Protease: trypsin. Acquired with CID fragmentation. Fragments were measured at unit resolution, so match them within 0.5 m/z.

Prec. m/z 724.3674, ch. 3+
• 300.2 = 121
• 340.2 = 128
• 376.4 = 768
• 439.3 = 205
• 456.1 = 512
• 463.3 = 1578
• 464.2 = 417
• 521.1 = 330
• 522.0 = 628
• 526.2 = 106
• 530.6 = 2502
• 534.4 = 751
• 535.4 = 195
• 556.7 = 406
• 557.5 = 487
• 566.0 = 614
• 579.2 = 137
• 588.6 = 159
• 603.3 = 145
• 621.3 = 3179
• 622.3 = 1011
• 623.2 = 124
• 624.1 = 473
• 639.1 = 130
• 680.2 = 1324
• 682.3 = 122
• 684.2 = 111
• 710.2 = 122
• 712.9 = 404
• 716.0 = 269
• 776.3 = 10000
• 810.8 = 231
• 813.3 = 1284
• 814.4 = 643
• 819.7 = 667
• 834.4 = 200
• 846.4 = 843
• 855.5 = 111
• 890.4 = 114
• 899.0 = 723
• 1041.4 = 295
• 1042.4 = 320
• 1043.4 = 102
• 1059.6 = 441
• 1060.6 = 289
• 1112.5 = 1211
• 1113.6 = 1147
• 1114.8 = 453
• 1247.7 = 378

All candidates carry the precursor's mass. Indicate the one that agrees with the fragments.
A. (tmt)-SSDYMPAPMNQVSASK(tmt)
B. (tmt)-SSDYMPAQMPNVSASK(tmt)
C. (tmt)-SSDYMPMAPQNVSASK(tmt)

Best fit: C

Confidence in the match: confident
Ion assignments: [(376.4, "y1+ +K(tmt)"), (463.3, "y2+ +S"), (534.4, "y3+ +A"), (621.3, "y4+ +S"), (834.4, "y6+ +NV"), (1059.6, "y8+ +PQ"), (530.6, "y8++"), (566.0, "y9++ +A"), (680.2, "y11++ +PM"), (682.3, "b4+"), (813.3, "b5+ +M"), (1041.4, "b7+ +PM"), (1112.5, "b8+ +A"), (776.3, "b12++"), (846.4, "b14-H2O++ or b14-NH3++"), (464.2, "y2+ M+1"), (535.4, "y3+ M+1"), (622.3, "y4+ M+1"), (814.4, "b5+ M+1"), (1060.6, "y8+ M+1")]